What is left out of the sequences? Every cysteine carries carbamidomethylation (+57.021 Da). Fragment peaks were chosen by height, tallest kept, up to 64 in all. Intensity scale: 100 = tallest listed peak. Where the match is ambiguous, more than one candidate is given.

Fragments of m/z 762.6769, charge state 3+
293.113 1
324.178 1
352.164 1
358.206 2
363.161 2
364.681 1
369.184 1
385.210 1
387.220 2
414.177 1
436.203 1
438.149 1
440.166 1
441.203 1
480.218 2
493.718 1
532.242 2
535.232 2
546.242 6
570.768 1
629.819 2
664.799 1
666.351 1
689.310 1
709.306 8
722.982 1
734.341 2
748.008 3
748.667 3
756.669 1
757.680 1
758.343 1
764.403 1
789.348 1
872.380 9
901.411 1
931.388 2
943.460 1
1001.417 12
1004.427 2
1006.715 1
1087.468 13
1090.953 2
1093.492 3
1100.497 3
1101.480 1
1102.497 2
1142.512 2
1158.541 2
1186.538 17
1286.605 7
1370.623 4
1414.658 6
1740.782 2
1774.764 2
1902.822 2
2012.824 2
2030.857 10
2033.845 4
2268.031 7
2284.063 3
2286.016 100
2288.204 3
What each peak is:
  546.242 y4
  709.306 y5
  872.380 y6
  1001.417 y7
  1100.497 y8
  664.799 y10(2+)
  2030.857 y16
  385.210 b3
  734.341 b6
  436.203 b7(2+)
  1087.468 b9
  1186.538 b10
  1414.658 b12
  789.348 b13(2+)
  1740.782 b14
  369.184 y3-NH3
  2012.824 y16-H2O
  535.232 b9-H2O(2+)
  1158.541 a10
  756.669 prec-H2O(3+)
  2286.016 prec
Candidate sequences:
#1 (+26)-TKEEYGHSEVVEYYCNPR | probable, 85%
Error: +1.3 ppm | Share of listed intensity explained: 70% | Cleavages seen: 11 of 17 | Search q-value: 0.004 | Protein match: Complement factor H (CFH, P08603) | Location: 645-662 | Measured neutral mass: 2285.009 Da | Order not fixed by the main ion series: T1-K2, E4-G6, C15-R18

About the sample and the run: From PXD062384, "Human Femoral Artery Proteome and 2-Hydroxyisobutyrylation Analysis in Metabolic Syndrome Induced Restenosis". Biological source: Homo sapiens. The protease here was trypsin. Data acquired on timsTOF Pro. The software merged each recognised isotope cluster into one peak at charge 1.